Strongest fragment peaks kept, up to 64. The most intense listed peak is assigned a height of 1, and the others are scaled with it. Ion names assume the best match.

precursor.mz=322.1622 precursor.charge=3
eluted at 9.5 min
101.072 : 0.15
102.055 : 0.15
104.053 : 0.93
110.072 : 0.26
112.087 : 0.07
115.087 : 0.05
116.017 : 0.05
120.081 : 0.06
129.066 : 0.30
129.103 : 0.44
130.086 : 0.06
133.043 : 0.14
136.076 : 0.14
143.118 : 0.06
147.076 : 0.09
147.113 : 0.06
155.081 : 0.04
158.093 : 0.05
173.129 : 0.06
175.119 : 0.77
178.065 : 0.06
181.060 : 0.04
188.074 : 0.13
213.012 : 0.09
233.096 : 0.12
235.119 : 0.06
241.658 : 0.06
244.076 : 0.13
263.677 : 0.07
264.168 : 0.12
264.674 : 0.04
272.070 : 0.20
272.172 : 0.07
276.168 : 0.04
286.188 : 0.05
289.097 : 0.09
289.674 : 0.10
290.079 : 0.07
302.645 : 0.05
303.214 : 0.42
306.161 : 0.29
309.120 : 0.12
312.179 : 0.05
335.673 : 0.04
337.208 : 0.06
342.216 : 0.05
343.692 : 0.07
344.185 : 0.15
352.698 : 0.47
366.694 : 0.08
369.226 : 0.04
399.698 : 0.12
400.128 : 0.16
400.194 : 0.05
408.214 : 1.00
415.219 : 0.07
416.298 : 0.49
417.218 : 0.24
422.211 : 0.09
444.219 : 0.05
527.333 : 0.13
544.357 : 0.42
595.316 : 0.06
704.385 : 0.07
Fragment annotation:
* 101.072 = imm(Q)
* 102.055 = imm(E)
* 104.053 = imm(M)
* 112.087 = imm(R-NH3)
* 133.043 = imm(C(cam))
* 158.093 = y1-NH3
* 175.119 = y1
* 233.096 = a2
* 264.168 = y4-NH3++
* 272.070 = internal-EC[+57.0215]-H2O
* 286.188 = y2-NH3
* 289.097 = internal-C[+57.0215]Q
* 290.079 = internal-EC[+57.0215]
* 303.214 = y2
* 344.185 = y5-NH3++
* 352.698 = y5++
* 408.214 = y6-H2O++
* 416.298 = y3
* 417.218 = y6++
* 527.333 = y4-NH3
* 544.357 = y4
* 704.385 = y5
Ranking:
* MEC[+57.0215]QLKR: confident
Modifications: carbamidomethylation on C3
Monoisotopic mass: 963.4630 Da
Error: +1.8 ppm
Backbone bonds with an ion: 6 of 6
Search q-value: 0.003
Species: Homo sapiens
Stretches of unproven order: none

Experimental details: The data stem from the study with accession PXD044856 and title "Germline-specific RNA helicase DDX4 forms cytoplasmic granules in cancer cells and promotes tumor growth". The sample material stems from Homo sapiens. The sample: treatment: anti-DDX4 immunoprecipitation; extract: immunoprecipitate. The digest was prepared with trypsin. Run on LTQ Orbitrap Elite, fragmented with HCD.